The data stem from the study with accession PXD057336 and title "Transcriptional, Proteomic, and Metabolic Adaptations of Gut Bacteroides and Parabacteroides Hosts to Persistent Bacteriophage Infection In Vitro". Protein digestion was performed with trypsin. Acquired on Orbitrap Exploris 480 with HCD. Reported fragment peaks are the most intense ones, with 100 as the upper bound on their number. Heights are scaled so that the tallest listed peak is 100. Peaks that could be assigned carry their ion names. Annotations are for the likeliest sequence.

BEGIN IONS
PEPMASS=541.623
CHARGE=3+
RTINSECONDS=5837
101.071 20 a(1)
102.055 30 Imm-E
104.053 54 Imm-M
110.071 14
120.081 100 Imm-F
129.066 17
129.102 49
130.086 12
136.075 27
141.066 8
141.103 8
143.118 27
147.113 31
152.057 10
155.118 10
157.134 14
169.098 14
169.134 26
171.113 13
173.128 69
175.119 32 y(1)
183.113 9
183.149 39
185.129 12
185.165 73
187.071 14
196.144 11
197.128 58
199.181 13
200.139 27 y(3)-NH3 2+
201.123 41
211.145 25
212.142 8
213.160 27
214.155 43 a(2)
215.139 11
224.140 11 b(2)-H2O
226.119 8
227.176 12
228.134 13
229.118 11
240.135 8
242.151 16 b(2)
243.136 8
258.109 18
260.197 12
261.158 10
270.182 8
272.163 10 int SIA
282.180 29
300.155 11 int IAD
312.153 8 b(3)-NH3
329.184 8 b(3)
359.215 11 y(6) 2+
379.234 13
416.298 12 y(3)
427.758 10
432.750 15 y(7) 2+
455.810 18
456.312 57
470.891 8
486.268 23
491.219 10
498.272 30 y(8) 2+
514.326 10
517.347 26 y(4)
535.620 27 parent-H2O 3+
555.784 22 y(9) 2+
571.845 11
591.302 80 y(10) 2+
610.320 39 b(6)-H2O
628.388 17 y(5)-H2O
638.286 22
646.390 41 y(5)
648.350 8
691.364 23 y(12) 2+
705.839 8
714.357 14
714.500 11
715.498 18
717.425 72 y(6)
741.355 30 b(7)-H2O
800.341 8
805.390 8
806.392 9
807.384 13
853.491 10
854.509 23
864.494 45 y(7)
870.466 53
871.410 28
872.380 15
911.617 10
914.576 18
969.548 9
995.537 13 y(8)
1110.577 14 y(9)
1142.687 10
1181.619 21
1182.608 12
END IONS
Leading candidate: QLSIADMFAETIKR, very high, 99%
Modifications: none
Elemental formula: C71H119N19O22S
Bond coverage: 11 of 13
Neutral mass: 1621.847 Da